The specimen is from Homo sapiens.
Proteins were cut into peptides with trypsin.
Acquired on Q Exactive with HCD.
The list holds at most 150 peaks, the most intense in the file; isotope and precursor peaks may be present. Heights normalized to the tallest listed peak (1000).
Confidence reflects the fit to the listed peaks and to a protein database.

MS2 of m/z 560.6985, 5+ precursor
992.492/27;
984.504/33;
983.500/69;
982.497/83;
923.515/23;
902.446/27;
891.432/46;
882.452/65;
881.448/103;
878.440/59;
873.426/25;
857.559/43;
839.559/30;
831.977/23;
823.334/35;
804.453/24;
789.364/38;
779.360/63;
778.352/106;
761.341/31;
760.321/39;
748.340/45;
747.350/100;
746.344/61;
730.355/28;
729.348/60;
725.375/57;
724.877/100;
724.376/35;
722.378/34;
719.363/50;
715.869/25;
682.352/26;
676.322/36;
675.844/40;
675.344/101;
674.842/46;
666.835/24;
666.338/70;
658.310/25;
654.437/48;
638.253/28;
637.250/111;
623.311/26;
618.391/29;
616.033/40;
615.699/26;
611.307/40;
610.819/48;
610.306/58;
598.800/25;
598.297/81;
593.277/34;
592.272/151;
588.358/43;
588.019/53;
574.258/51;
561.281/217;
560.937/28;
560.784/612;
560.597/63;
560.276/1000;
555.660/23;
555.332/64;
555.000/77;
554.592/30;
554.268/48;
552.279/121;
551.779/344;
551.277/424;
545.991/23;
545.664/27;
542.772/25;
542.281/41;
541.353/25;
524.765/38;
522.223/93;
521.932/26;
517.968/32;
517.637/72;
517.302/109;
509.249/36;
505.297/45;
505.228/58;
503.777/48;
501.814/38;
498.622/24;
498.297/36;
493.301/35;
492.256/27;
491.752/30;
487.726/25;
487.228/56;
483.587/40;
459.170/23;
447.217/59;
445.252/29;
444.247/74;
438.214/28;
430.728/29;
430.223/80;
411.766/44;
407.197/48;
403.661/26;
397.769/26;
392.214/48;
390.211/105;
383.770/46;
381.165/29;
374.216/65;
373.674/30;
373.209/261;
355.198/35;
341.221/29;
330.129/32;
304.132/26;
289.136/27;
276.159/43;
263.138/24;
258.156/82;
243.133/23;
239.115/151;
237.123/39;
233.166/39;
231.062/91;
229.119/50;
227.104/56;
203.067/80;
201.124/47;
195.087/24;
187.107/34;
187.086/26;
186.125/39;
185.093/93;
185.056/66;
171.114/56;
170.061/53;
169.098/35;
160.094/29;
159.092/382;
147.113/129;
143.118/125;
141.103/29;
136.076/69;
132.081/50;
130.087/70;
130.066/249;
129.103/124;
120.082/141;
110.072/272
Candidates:
- RGILTLK(cam)YPIEHGIITNWDDMEK, very weak
Observed mass: 2798.456 Da
Labelled peaks:
110.072 imm H
129.103 y1-H2O
130.066 y2-NH3 2+
130.087 y1-NH3
136.076 imm Y
147.113 y1
159.092 imm W
160.094 imm W iso1
276.159 y2
403.661 y6-NH3 2+
407.197 y3
411.766 b7-NH3 2+
493.301 b8-NH3 2+
501.814 b8 2+
522.223 y4
541.353 b5
588.019 b15 3+
588.358 b15 3+ iso1
637.250 y5
638.253 y5 iso1
654.437 b6
823.334 y6
839.559 b7